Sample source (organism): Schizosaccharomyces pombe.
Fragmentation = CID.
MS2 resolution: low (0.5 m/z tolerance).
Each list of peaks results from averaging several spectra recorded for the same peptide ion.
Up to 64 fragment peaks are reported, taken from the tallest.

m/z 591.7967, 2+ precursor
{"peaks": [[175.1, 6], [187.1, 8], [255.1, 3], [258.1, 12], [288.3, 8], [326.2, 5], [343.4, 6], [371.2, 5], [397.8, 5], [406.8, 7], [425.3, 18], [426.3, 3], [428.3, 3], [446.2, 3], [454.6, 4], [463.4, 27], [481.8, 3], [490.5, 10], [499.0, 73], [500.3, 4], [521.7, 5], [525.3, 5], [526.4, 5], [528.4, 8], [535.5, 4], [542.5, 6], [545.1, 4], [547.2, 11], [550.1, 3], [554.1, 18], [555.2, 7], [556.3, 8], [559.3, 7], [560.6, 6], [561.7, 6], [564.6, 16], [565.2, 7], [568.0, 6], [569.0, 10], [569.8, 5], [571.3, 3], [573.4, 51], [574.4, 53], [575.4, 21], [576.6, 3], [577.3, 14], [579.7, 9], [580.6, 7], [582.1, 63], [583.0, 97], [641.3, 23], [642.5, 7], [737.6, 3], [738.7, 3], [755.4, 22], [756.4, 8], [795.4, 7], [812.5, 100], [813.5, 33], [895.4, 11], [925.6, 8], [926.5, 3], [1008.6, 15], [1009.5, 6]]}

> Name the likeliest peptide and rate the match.
GEALGNSEHIR
Assignment confidence: 99%
Other candidates: n/a

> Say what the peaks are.
175.1 = y1, 187.1 = b2, 258.1 = b3, 288.3 = y2, 371.2 = b4, 406.8 = y7²⁺, 425.3 = y3, 426.3 = y3 isotope, 428.3 = b5, 463.4 = y8²⁺, 499.0 = y9²⁺, 525.3 = b6-NH3, 554.1 = y4, 555.2 = y4 isotope, 583.0 = precursor-H2O²⁺, 641.3 = y5, 755.4 = y6, 756.4 = y6 isotope, 795.4 = y7-NH3, 812.5 = y7, 813.5 = y7 isotope, 895.4 = b9, 925.6 = y8, 926.5 = y8 isotope, 1008.6 = b10, 1009.5 = b10 isotope

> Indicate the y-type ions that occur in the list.
y1, y2, y3, y4, y5, y6, y7, y8 and y9.

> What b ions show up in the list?
b2, b3, b4, b5, b9 and b10.

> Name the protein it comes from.
Ubiquitin carboxyl-terminal hydrolase 2 (uch2, Q9UUB6), residues 121 to 131.